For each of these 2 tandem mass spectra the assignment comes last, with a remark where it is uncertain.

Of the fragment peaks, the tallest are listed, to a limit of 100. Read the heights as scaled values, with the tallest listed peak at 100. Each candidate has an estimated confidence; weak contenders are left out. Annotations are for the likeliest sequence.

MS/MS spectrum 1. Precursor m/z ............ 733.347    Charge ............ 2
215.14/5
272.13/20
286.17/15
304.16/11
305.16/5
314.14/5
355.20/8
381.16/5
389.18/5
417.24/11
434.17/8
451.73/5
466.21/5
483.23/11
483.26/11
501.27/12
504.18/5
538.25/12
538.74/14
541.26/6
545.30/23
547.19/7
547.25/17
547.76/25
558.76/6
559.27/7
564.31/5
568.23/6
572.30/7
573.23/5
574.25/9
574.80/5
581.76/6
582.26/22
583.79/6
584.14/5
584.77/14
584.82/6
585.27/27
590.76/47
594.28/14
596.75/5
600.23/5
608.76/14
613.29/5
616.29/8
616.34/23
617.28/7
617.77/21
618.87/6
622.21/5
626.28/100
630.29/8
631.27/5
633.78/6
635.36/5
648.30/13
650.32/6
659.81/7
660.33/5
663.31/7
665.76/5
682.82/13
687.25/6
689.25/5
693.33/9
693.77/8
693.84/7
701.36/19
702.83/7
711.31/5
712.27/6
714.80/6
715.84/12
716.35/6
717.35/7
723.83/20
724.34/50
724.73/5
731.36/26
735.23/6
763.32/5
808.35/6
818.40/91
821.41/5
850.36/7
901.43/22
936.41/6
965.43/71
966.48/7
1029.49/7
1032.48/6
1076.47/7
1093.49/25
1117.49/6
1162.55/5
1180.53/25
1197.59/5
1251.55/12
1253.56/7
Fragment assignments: 304.16 -> y2 | 417.24 -> y3 | 545.30 -> y4 | 616.34 -> y5 | 731.36 -> y6 | 818.40 -> y7 | 965.43 -> y8 | 1093.49 -> y9 | 547.25 -> y9^2 | 1180.53 -> y10 | 590.76 -> y10^2 | 1251.55 -> y11 | 626.28 -> y11^2 | 682.82 -> y12^2 | 215.14 -> b2 | 286.17 -> b3 | 501.27 -> b5 | 648.30 -> b6 | 850.36 -> b8 | 1162.55 -> b11 | 901.43 -> y8-CH4SO | 1029.49 -> y9-CH4SO | 1076.47 -> y9-NH3 | 538.25 -> y9-H2O^2 | 538.74 -> y9-NH3^2 | 558.76 -> y10-CH4SO^2 | 581.76 -> y10-H2O^2 | 582.26 -> y10-NH3^2 | 594.28 -> y11-CH4SO^2 | 617.28 -> y11-H2O^2 | 617.77 -> y11-NH3^2 | 355.20 -> b4-H2O | 483.26 -> b5-H2O | 630.29 -> b6-H2O | 631.27 -> b6-NH3 | 724.34 -> precursor-H2O^2 | 434.17 -> internal ASQM[Oxidation] | 559.27 -> y10-CH4SO^2 iso1
Peptide: TLASQM[Oxidation]SDAQLER (leaning, 75%); TIASQM[Oxidation]SDAQLER (doubtful, 25%)
I/L variants: identical fragment masses.

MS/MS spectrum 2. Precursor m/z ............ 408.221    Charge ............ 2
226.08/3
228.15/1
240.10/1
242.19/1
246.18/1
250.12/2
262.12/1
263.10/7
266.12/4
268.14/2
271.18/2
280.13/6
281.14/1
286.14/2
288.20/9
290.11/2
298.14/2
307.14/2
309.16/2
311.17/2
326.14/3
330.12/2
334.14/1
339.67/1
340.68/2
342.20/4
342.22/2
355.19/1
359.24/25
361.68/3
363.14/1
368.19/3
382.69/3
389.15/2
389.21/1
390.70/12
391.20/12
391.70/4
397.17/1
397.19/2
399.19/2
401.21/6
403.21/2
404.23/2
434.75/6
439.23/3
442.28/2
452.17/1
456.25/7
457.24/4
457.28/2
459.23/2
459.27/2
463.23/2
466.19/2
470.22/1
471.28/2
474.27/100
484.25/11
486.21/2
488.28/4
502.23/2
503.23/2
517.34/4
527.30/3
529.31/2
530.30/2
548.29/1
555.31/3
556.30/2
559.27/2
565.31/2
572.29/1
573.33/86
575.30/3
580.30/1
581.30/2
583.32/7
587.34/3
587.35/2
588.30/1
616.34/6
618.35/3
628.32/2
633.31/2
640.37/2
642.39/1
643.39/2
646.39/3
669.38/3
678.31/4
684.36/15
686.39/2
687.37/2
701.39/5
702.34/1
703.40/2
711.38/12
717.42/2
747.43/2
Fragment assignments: 288.20 -> y2 | 359.24 -> y3 | 474.27 -> y4 | 573.33 -> y5 | 701.39 -> y6 | 271.18 -> y2-NH3 | 342.22 -> y3-NH3 | 456.25 -> y4-H2O | 457.24 -> y4-NH3 | 556.30 -> y5-NH3 | 684.36 -> y6-NH3 | 342.20 -> y6-H2O^2 | 226.08 -> b2-NH3 | 286.14 -> internal VDA
Peptide: NQVDAIR (leaning, 75%); NQVDALR (doubtful, 25%)
I/L variants: identical fragment masses.

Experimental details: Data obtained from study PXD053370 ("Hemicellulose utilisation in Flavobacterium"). The sample comes from Flavobacterium sp. F52. The peptides come from proteins digested with trypsin. Analysis was carried out on Orbitrap Fusion.